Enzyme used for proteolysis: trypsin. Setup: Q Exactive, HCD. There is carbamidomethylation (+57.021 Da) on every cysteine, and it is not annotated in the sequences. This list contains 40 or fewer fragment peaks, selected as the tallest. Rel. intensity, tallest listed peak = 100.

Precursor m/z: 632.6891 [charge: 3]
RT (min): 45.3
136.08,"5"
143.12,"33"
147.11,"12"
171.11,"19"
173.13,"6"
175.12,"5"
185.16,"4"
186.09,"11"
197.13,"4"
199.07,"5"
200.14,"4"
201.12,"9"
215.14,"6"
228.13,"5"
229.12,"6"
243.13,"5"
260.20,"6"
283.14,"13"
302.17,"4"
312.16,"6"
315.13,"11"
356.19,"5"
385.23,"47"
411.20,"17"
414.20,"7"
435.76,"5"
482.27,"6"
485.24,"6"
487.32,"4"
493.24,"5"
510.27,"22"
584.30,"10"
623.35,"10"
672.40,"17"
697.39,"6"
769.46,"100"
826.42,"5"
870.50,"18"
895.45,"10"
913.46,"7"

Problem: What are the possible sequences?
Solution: AVGQEVLESLTPGQQVIK, probability 99%

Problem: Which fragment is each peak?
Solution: y1 147.11 | y2 260.20 | y4 487.32 | y6 672.40 | y7 769.46 | y7++ 385.23 | y8 870.50 | y8++ 435.76 | b2 171.11 | b3 228.13 | b4 356.19 | b5 485.24 | b6 584.30 | b7 697.39 | b9 913.46 | b9-H2O 895.45 | a2 143.12 | a3 200.14 | int SL-CO 173.13 | int GQ 186.09 | int LT-H2O 197.13 | int SL 201.12 | int LT 215.14 | int EV 229.12 | int LE 243.13 | int PGQ 283.14 | int SLT 302.17 | int GQE 315.13 | int PGQQ 411.20 | int VGQE 414.20 | int PGQQV 510.27 | int PGQQVI 623.35